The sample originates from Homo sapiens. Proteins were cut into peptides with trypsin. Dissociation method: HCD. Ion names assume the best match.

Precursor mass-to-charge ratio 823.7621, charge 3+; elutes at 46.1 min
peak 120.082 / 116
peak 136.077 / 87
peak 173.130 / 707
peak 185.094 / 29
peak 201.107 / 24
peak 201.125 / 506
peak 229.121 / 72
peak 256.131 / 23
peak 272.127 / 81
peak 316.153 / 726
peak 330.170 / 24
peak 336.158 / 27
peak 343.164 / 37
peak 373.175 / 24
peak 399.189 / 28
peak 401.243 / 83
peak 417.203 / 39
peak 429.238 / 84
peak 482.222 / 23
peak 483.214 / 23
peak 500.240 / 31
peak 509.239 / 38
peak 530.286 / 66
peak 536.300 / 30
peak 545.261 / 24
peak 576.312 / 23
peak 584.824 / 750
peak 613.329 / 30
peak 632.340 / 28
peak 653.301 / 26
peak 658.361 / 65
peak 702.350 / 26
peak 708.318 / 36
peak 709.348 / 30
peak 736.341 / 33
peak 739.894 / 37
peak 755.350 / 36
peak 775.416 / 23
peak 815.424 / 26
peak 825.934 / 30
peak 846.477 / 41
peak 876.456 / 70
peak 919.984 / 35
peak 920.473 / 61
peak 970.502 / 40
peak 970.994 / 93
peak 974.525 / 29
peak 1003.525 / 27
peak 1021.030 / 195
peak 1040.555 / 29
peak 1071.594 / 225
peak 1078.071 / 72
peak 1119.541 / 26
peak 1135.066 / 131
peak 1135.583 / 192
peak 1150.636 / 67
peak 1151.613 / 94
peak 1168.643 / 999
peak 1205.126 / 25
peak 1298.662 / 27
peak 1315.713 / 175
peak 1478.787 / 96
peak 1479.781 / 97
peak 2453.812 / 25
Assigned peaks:
| m/z | ion |
|---|---|
| 632.340 | y5 |
| 846.477 | y7 +TL |
| 974.525 | y9 +GA |
| 1071.594 | y10 +P |
| 536.300 | y10++ |
| 1168.643 | y11 +P |
| 584.824 | y11++ |
| 1315.713 | y12 +F |
| 658.361 | y12++ |
| 1478.787 | y13 +Y |
| 739.894 | y13++ |
| 775.416 | y14++ +A |
| 825.934 | y15++ +T |
| 876.456 | y16++ +T |
| 919.984 | y17++ +S |
| 970.502 | y18++ +T |
| 1021.030 | y19++ +T |
| 1135.066 | y21++ +DI |
| 201.125 | b2 +SL |
| 316.153 | b3 +D |
| 429.238 | b4 +I |
| 530.286 | b5 +T |
| 920.473 | b9 |
| 1150.636 | y11-H2O |
| 1151.613 | y11-NH3 |
| 576.312 | y11-NH3++ |
| 613.329 | b6-H2O |
| 173.130 | a2 |
| 401.243 | a4 |
| 229.121 | int. LD |
| 330.170 | int. DIT |
| 336.158 | int. TAY |
| 120.082 | imm(F) |
| 136.077 | imm(Y) |
| 1479.781 | y13 iso1 |
Rank 1: SLDITTSTTAYFPPGATLNNKEK [0.99]
Mass error: +8.5 ppm; Share of listed intensity explained: 84%; Backbone bonds with an ion: 15 of 22; Species: Homo sapiens